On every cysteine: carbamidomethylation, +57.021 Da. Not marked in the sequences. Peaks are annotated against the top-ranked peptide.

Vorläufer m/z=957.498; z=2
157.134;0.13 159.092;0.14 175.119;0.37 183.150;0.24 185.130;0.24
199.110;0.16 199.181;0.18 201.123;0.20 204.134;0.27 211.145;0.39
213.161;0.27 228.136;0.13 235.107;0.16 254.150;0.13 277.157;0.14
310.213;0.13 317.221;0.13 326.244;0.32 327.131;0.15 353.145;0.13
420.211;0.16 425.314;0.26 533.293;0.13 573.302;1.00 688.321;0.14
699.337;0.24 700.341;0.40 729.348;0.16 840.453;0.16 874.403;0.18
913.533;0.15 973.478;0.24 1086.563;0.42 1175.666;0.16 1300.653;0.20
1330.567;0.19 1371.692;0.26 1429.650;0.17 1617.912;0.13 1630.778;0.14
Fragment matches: y1 175.119, y5 573.302, y6 688.321, y7 874.403, y8 973.478, y9 1086.563, y11 1300.653, y12 1371.692, y15 1630.778, b2 185.130, b8 729.348, a2 157.134, int. VI 213.161, int. AVG 228.136, immonium W 159.092
Candidate sequences:
1. IAVGSDADVIVWDPEATR 90%
Chemical formula: C84H132N22O29
Explained intensity: 45%
Bonds covered: 11 of 17
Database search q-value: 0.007
Residues the ladder does not order: I1-A2, G4-D6, P14-T17

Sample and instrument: The digestion used trypsin. Recorded on Orbitrap Fusion Lumos.